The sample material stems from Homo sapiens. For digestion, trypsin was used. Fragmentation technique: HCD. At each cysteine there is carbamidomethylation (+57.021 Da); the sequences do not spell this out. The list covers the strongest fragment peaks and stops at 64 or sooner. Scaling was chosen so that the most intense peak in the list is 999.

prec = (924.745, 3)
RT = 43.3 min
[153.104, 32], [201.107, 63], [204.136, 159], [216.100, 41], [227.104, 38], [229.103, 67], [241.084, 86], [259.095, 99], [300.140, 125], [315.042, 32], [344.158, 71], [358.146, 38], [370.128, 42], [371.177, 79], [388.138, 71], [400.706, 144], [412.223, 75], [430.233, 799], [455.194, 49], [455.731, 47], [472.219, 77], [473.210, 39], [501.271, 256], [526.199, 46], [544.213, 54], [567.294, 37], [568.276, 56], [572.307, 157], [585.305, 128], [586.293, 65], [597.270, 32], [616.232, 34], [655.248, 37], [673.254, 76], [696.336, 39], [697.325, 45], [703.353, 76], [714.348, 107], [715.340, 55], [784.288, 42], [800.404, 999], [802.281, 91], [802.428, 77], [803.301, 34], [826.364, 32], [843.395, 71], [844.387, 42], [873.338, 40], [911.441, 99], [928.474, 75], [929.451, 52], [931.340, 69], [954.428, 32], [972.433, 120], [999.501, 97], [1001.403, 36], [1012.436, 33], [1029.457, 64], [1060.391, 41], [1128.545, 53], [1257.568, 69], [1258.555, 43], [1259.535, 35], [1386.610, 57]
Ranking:
- SGAQQLEEEGPMEEEEAQPMAAPEGK, 0.99
PTMs: none | Elemental formula: C113H178N30O47S2 | Share of listed intensity explained: 80% | Backbone bonds with an ion: 16 of 25 | Protein match: EP300-interacting inhibitor of differentiation 1 (EID1, Q9Y6B2)
Explained peaks: 204.136 is y2, 430.233 is y4, 501.271 is y5, 572.307 is y6, 703.353 is y7, 800.404 is y8, 400.706 is y8++, 999.501 is y10, 1128.545 is y11, 216.100 is b3, 344.158 is b4, 472.219 is b5, 585.305 is b6, 714.348 is b7, 843.395 is b8, 972.433 is b9, 1029.457 is b10, 412.223 is y4-H2O, 911.441 is y9-NH3, 455.731 is y9-H2O++, 455.194 is b5-NH3, 567.294 is b6-H2O, 568.276 is b6-NH3, 696.336 is b7-H2O, 697.325 is b7-NH3, 826.364 is b8-NH3, 954.428 is b9-H2O, 1012.436 is b10-NH3, 1386.610 is p++, 201.107 is int(PM-CO), 227.104 is int(PE), 229.103 is int(PM), 241.084 is int(EE-H2O), 259.095 is int(EE), 300.140 is int(PMA), 358.146 is int(PME), 370.128 is int(EEE-H2O), 371.177 is int(PMAA), 388.138 is int(EEE), 616.232 is int(PMEEE)